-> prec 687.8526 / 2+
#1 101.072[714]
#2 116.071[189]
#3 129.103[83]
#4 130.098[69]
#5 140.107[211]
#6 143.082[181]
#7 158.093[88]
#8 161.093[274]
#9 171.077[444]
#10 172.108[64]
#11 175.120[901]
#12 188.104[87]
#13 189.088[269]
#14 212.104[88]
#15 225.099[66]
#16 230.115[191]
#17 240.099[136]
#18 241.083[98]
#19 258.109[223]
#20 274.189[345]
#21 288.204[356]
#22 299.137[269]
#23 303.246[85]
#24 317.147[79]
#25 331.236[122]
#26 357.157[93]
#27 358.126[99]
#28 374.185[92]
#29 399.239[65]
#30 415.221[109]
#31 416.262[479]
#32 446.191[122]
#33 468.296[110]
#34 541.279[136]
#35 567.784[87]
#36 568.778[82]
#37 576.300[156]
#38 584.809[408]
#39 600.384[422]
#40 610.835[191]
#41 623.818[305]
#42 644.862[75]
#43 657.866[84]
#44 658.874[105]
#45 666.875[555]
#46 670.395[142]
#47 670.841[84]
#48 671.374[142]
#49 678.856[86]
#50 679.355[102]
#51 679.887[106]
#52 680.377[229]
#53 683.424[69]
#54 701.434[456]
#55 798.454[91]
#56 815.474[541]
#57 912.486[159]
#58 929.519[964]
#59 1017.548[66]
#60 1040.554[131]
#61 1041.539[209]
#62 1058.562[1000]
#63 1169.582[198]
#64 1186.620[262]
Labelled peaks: immonium Q 101.07 | y1-NH3 158.09 | a2 161.09 | b2-H2O 171.08 | y1 175.12 | b2 189.09 | int. TQ-H2O 212.10 | int. TQ 230.12 | int. QE-H2O 240.10 | int. QE 258.11 | y2 288.20 | b3-H2O 299.14 | b3 317.15 | y3-NH3 399.24 | y3 416.26 | b4 446.19 | y9-H2O²⁺ 584.81 | y4 600.38 | parent-H2O²⁺ 678.86 | parent-H2O²⁺ iso1 679.36 | y5-H2O 683.42 | y5 701.43 | y6-NH3 798.45 | y6 815.47 | y7-NH3 912.49 | y7 929.52 | y8-H2O 1040.55 | y8-NH3 1041.54 | y8 1058.56 | y9 1186.62
Ranked matches:
1) STQENNTK(prop)QLR | fairly confident, 90%
Mods: propionylation on K8
Calculated mass: 1373.6899 Da
Precursor error: +0.5 ppm
Explained intensity: 66%
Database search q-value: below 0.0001
Protein: Nucleolysin TIAR (TIAL1, Q01085)
Location: 182-192
Neutral mass: 1373.691 Da

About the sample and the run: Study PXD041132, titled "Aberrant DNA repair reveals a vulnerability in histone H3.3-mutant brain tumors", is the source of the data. Organism(s): Homo sapiens. Sample details: strain: U2OS; material: cells (histone gel bands from total extract). Digested with trypsin. Acquisition: HCD on Q Exactive HF.